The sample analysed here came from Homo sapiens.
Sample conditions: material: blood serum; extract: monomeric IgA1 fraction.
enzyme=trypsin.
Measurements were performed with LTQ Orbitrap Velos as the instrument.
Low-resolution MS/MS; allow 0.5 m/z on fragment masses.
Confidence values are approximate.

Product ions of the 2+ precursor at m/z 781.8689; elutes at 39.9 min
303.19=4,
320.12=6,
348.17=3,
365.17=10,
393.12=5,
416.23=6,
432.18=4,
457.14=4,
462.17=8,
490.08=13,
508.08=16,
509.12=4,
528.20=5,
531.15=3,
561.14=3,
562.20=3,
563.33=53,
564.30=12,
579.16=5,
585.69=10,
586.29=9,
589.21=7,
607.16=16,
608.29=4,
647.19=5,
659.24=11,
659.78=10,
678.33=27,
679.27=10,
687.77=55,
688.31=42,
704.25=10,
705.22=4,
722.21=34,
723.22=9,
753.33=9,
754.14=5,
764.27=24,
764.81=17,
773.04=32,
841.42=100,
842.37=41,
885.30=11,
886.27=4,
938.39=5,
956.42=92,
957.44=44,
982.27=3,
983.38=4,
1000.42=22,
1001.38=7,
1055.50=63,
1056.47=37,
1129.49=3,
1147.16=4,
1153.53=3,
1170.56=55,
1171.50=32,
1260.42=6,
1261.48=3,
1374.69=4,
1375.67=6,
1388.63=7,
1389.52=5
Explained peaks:
303.19: y2+
365.17: a4+
393.12: b4+
416.23: y3+
490.08: b5-H2O+
508.08: b5+
509.12: b5+ isotope
528.20: y8++
563.33: y4+
564.30: y4+ isotope
579.16: a6+
585.69: y9++
589.21: b6-H2O+
607.16: b6+
608.29: b6+ isotope
659.24: y10++
678.33: y5+
679.27: y5+ isotope
687.77: y11++
704.25: b7-H2O+
722.21: b7+
723.22: b7+ isotope
753.33: y12++
773.04: precursor-H2O++
841.42: y6+
842.37: y6+ isotope
885.30: b8+
886.27: b8+ isotope
938.39: y7-H2O+
956.42: y7+
957.44: y7+ isotope
982.27: b9-H2O+
1000.42: b9+
1001.38: b9+ isotope
1055.50: y8+
1056.47: y8+ isotope
1129.49: b10-H2O+
1153.53: y9-NH3+
1170.56: y9+
1171.50: y9+ isotope
1260.42: b11+
1261.48: b11+ isotope
1374.69: y11+
1388.63: b12+
1389.52: b12+ isotope
Proposed sequence: GMGFDVDYDFLKR (prob. 0.99)
Modified residues: none
Formula: C71H103N17O21S
Monoisotopic mass: 1561.7235 Da
Precursor mass error: -0.2 ppm
Intensity explained: 85%
Cleavages seen: 12 of 12
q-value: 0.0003
Taxon: Homo sapiens
Observed mass: 1561.723 Da
Peptide ends: one end was not made by the enzyme
Residues whose order the peaks leave open: none